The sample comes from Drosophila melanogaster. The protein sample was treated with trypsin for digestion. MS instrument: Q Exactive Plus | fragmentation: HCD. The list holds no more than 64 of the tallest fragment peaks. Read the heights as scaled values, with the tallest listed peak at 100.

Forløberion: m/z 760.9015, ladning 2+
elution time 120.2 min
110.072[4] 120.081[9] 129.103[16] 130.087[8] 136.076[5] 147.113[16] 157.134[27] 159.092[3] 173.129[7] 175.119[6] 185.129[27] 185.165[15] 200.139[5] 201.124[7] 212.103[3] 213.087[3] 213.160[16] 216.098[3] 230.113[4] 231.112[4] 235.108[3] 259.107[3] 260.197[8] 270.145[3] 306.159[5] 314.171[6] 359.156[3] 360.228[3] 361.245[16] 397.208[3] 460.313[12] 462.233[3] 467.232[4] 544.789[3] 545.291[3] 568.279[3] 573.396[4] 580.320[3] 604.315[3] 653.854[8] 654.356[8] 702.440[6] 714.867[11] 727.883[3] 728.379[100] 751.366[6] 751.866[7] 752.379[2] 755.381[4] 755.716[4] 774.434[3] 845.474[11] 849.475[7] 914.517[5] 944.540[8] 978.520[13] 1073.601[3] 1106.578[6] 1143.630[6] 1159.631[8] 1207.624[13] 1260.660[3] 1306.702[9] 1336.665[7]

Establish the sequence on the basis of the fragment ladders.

The precursor ion at m/z 760.9015 carries charge 2+, so its neutral mass is 1519.788 Da.

y series read C-terminus first; origin at water plus a proton (19.018):
y1 147.113: +128.095 = K
y2 260.197: +113.084 = L/I
y3 361.245: +101.048 = T
y4 460.313: +99.068 = V
y5 573.396: +113.083 = L/I
y6 702.440: +129.044 = E
y7 849.475: +147.035 = M(+15.99)
y8 978.520: +129.045 = E
y9 1106.578: +128.058 = Q
y10 1207.624: +101.046 = T
y11 1336.665: +129.041 = E
MH+ - last y ion: 184.13 = a gap, perhaps A + L/I

The b ladder begins at 1.007 (a proton) and is read from the N-terminus:
b2 185.129: +184.122 = a gap, perhaps A + L/I
b3 314.171: +129.042 = E

These singly charged ions give only part of the sequence: [184.122]ETQEM(+15.99)ELVTLK. I and L are not distinguished.

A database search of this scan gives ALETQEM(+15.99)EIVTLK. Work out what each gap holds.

184.122 Da is AL, whose residues add up to 184.121.
Total: 1519.780 Da calculated, 1519.788 Da from the precursor.

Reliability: probable
What each peak is: 185.129 -> b2, 157.134 -> a2, 129.103 -> y1-H2O, 147.113 -> y1, 361.245 -> y3, 1207.624 -> y10, 978.520 -> y8, 460.313 -> y4, 130.087 -> y1-NH3, 260.197 -> y2, 1336.665 -> y11, 849.475 -> y7, 1106.578 -> y9, 1143.630 -> y10-CH4SO, 314.171 -> b3, 702.440 -> y6, 914.517 -> y8-CH4SO, 573.396 -> y5, 545.291 -> y9-H2O²⁺ 13C, 359.156 -> ETQ internal, 544.789 -> y9-H2O²⁺, 604.315 -> y10²⁺, 397.208 -> b4-H2O, 752.379 -> precursor-NH3²⁺